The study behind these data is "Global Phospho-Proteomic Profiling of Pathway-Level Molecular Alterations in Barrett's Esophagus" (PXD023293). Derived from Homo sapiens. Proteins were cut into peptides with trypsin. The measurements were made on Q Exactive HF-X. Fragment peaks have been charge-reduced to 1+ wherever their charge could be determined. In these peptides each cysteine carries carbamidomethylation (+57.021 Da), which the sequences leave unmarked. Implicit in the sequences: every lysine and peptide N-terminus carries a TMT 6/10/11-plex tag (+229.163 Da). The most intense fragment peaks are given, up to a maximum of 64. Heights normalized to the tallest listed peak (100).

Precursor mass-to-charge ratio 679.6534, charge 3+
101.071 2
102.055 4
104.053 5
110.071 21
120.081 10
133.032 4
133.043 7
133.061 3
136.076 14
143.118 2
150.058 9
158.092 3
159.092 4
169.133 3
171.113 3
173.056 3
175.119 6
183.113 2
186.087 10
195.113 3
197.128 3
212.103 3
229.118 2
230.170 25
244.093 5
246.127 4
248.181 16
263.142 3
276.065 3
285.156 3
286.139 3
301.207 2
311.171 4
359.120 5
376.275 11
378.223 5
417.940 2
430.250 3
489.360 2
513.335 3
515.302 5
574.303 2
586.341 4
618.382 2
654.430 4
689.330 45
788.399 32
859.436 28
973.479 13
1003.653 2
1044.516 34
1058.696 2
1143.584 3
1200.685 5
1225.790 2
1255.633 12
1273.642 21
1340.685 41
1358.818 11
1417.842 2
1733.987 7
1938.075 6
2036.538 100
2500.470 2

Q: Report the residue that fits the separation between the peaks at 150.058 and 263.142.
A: The gap is 113.084, which matches leucine or isoleucine (L/I), residue mass 113.084.

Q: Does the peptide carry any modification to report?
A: No, nothing to report.

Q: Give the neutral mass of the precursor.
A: The calculation (m/z − 1.00728) × 3 returns 2035.938 Da.

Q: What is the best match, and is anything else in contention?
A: AEGSDVANAVLDGADCIM
Match confidence: 0.99
Runners-up: none

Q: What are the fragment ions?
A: y1 (150.06) | y2 (263.14) | b1 (301.21) | b2 (430.25) | b4 (574.30) | b5 (689.33) | b6 (788.40) | b7 (859.44) | b8 (973.48) | b9 (1044.52) | b10 (1143.58) | int DGA (244.09) | int VAN (285.16) | int DVA (286.14) | int DGAD (359.12) | Imm-E (102.06) | Imm-M (104.05) | Imm-C(cam) (133.04) | whole tag (230.17)